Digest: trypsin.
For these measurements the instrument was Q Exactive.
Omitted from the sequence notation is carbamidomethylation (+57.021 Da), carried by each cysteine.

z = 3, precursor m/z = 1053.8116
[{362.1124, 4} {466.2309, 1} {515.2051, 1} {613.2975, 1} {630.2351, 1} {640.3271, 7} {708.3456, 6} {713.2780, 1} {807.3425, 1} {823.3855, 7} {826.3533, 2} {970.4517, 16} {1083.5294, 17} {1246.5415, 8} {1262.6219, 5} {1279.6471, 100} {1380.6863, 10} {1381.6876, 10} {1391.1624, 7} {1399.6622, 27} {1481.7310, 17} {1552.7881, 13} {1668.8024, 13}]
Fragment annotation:
y5	708.3456
y6	823.3855
y7	970.4517
y8	1083.5294
y10	1279.6471
y10(2+)	640.3271
y11	1380.6863
y12	1481.7310
y13	1552.7881
y26(2+)	1399.6622
b3	362.1124
y10-NH3	1262.6219
y26-NH3(2+)	1391.1624
y11 M+1	1381.6876
Proposed peptide: SNCPSTGGDDTLSSLDATTPVLFDNHFYK
Match probability: 90%
Also possible: none
Molecular formula: C136H203N35O50S; Calculated monoisotopic mass: 3158.4139 Da; Share of listed intensity explained: 89%